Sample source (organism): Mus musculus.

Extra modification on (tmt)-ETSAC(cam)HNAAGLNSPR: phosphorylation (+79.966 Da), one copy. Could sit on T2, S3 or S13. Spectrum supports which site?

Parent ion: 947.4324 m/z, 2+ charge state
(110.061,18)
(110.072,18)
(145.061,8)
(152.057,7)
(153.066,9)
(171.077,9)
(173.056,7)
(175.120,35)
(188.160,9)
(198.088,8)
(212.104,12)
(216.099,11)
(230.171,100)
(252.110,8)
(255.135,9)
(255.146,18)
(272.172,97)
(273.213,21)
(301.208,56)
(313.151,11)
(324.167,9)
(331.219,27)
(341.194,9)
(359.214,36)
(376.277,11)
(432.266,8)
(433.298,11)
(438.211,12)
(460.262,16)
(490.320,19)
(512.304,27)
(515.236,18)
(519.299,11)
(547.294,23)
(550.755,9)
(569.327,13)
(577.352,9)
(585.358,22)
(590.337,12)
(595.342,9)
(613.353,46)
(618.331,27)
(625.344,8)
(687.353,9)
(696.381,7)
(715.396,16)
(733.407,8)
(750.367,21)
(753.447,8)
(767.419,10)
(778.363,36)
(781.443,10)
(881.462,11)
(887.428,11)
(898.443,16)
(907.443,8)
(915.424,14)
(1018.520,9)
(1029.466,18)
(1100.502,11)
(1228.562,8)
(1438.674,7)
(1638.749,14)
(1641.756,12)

The ions b3+ at 547.294, b4+ at 618.331 and b5+ at 778.363 fit S13 and not S3. The ion evidence from b3+ at 547.294, b4+ at 618.331 and b5+ at 778.363 matches a modified S13 and not a modification on T2. The site is S13: (tmt)-ETSAC(cam)HNAAGLNS(ph)PR.

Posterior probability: 99%
Assigned peaks: 110.072: imm(H) | 175.120: y1+ | 230.171: whole tag | 252.110: internal HN | 255.146: y2-NH3+ | 272.172: y2+ | 331.219: a1+ | 341.194: y3-H3PO4+ | 359.214: b1+ | 432.266: a2+ | 460.262: b2+ | 515.236: b7++ | 519.299: a3+ | 547.294: b3+ | 550.755: b8++ | 590.337: a4+ | 618.331: b4+ | 625.344: y6-H3PO4+ | 696.381: y7-H3PO4+ | 750.367: a5+ | 767.419: y8-H3PO4+ | 778.363: b5+ | 881.462: y9-H3PO4+ | 887.428: a6+ | 898.443: precursor-H3PO4++ | 915.424: b6+ | 1018.520: y10-H3PO4+ | 1029.466: b7+ | 1100.502: b8+ | 1228.562: b10+ | 1438.674: b12-NH3+